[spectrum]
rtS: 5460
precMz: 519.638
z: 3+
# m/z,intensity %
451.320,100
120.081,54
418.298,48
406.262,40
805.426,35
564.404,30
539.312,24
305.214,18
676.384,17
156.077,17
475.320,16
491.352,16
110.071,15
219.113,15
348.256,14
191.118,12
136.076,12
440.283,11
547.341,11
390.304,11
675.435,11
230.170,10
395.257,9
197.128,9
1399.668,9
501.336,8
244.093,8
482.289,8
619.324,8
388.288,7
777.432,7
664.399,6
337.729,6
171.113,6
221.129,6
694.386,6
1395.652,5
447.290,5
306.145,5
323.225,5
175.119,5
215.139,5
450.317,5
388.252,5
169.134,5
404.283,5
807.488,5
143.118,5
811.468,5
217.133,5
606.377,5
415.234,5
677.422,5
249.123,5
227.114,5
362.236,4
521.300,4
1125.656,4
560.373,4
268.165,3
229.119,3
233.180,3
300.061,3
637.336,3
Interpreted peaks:
m/z 451.320: y1 +K(+304.21)
m/z 564.404: y2 +I
m/z 807.488: y4 +DQ
m/z 219.113: b2 +FA
m/z 637.336: b6
m/z 675.435: y3-NH3
m/z 415.234: b4-H2O
m/z 619.324: b6-H2O
m/z 191.118: a2
m/z 306.145: internal TFG
m/z 120.081: imm(F)
m/z 305.214: tag ion
Leading candidate: FALTFGLDQIK(+304.21)
ID confidence: tentative, 50%
Alternative assignments: FALTFGLDQLK(+304.21), tentative, 50%
These differ only by I and L, which have the same mass.

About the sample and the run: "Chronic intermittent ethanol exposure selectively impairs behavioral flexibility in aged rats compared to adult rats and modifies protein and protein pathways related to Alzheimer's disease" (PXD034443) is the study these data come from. The sample under study is from Rattus norvegicus. The sample: material: hippocampus; time: young adult (8 weeks old at start); tmt mix: ethanol gavage and water gavage rats; fraction: 14. The peptides result from digestion with trypsin. The data come from Q Exactive HF.